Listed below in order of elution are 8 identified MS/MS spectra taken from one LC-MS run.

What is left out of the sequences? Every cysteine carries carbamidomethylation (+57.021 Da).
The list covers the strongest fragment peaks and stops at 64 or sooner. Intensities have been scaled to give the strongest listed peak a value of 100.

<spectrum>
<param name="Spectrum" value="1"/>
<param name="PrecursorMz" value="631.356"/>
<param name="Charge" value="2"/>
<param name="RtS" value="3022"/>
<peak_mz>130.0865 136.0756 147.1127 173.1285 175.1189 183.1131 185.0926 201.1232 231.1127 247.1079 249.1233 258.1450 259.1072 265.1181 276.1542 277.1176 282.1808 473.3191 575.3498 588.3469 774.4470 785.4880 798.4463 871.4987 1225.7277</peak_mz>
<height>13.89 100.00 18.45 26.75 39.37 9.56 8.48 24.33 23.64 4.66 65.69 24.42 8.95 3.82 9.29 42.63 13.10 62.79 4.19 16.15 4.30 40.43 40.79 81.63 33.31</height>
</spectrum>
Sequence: EFIPSVDKGIR isolated at M+1
Confidence in the match: 99%
Peaks accounted for:
175.12 y1
185.09 internal PS
249.12 a2
259.11 b2-H2O
277.12 b2
473.32 y4
588.35 y5
774.45 y7
871.50 y8

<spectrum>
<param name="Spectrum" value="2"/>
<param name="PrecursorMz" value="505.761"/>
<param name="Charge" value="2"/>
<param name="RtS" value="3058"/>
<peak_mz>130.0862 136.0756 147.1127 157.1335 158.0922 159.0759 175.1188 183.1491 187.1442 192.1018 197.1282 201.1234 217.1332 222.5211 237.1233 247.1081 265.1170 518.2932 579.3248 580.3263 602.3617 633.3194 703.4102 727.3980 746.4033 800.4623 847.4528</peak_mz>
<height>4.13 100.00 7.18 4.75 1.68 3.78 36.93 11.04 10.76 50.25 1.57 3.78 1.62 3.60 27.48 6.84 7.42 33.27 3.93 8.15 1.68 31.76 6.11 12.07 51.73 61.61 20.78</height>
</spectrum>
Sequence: YTLDLTQ(+0.98)R
Confidence in the match: 98%
Peaks accounted for:
136.08 imm(Y)
158.09 y1-NH3
175.12 y1
237.12 a2
247.11 b2-H2O
265.12 b2
518.29 y4
633.32 y5
746.40 y6
847.45 y7

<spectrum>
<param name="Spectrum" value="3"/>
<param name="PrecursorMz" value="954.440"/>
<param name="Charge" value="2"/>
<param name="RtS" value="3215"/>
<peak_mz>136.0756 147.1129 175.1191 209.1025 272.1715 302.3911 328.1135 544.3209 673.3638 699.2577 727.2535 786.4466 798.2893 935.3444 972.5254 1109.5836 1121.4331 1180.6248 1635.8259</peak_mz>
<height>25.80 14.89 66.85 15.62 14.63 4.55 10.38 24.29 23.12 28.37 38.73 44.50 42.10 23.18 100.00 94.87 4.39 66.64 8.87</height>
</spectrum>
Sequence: DTEEDHAHWLEQQLR isolated at M+1
Confidence in the match: 99%
Peaks accounted for:
175.12 y1
209.10 internal HA
328.11 b3-H2O
544.32 y4
673.36 y5
699.26 a6
727.25 b6
786.45 y6
798.29 b7
935.34 b8
972.53 y7
1109.58 y8
1121.43 b9
1180.62 y9

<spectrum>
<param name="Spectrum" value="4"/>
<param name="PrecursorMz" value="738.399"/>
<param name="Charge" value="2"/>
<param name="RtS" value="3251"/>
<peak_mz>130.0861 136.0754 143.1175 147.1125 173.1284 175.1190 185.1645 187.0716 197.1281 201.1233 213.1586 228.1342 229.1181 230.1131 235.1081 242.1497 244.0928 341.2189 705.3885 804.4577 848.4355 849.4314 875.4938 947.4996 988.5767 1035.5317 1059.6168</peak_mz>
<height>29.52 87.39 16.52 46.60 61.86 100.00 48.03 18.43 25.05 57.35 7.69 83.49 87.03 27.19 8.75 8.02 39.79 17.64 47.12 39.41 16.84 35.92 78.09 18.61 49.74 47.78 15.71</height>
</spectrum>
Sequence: GETQALAVATLGTSR isolated at M+1
Confidence in the match: 99%
Peaks accounted for:
175.12 y1
187.07 b2
242.15 internal AVA
705.39 y7
804.46 y8
875.49 y9
988.58 y10
1059.62 y11

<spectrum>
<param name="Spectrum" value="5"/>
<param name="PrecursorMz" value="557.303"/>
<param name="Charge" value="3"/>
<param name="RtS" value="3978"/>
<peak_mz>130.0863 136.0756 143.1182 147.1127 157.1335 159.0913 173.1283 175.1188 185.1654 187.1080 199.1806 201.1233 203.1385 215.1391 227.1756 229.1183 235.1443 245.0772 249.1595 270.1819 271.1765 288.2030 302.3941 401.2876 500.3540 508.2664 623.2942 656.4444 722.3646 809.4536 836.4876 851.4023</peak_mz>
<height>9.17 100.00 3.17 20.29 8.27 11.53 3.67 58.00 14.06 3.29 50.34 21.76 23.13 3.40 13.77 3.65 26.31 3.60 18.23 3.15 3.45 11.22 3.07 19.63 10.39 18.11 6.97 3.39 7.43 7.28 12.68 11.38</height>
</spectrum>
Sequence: LLDEGQAGDNVGVLLR isolated at M+1
Confidence in the match: 90%
Peaks accounted for:
175.12 y1
199.18 a2
227.18 b2
270.18 internal GVL
271.18 y2-NH3
288.20 y2
401.29 y3
500.35 y4
656.44 y6

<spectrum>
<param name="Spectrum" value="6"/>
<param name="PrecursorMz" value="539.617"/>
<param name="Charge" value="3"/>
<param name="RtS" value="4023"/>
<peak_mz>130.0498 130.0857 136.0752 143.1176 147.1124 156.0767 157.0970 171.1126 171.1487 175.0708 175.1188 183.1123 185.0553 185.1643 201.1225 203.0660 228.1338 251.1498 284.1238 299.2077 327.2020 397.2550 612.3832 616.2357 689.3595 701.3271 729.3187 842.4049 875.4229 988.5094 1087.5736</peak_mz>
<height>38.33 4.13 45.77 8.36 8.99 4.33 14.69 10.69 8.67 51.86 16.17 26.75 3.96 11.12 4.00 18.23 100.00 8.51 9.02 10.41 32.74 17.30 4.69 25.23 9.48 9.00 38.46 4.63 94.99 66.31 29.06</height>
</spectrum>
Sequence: DSVGAVVLGEYEHIK isolated at M+1
Confidence in the match: 99%
Peaks accounted for:
130.09 y1-NH3
136.08 imm(Y)
143.12 internal AV-CO
147.11 y1
157.10 internal VG
171.11 internal AV
175.07 a2
185.06 b2-H2O
203.07 b2
228.13 internal VGA
251.15 internal HI
284.12 b3-H2O
327.20 internal VGAV
397.26 y3
689.36 y5
875.42 y7
988.51 y8
1087.57 y9

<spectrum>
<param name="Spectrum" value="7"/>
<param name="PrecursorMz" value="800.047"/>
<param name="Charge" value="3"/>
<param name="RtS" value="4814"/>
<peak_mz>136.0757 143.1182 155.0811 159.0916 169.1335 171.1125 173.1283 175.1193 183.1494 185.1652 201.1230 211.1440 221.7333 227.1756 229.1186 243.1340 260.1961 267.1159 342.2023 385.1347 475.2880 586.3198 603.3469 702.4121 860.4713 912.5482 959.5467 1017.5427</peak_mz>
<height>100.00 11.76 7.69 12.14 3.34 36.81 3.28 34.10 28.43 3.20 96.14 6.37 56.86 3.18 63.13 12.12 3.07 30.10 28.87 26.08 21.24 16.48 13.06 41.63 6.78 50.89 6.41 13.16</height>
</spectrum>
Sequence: DLLSSYDFPGDDCPIVQGSALK isolated at M+1
Confidence in the match: 90%
Peaks accounted for:
136.08 imm(Y)
155.08 internal PG
183.15 internal PI-CO
201.12 a2
211.14 internal PI
227.18 internal LL
229.12 b2
260.20 y2
342.20 b3
385.13 internal PGDD
475.29 y5
586.32 y6-NH3
603.35 y6
702.41 y7
912.55 y9

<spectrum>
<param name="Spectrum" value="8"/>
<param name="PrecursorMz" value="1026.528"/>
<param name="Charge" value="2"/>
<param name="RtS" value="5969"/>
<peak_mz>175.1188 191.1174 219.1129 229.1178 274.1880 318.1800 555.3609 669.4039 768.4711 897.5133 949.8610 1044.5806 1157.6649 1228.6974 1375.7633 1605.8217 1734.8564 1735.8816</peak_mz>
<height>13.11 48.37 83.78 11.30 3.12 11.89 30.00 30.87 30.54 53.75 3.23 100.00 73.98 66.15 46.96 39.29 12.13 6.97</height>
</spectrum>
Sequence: AFVEN(+0.98)DFALFEVNPLAVR
Confidence in the match: 90%
Peaks accounted for:
175.12 y1
191.12 a2
219.11 b2
229.12 internal VE
274.19 y2
318.18 b3
555.36 y5
669.40 y6
768.47 y7
897.51 y8
1044.58 y9
1157.66 y10
1228.70 y11
1375.76 y12
1605.82 y14
1734.86 y15

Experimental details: Cleavage enzyme: trypsin. Note that the instrument was Q Exactive.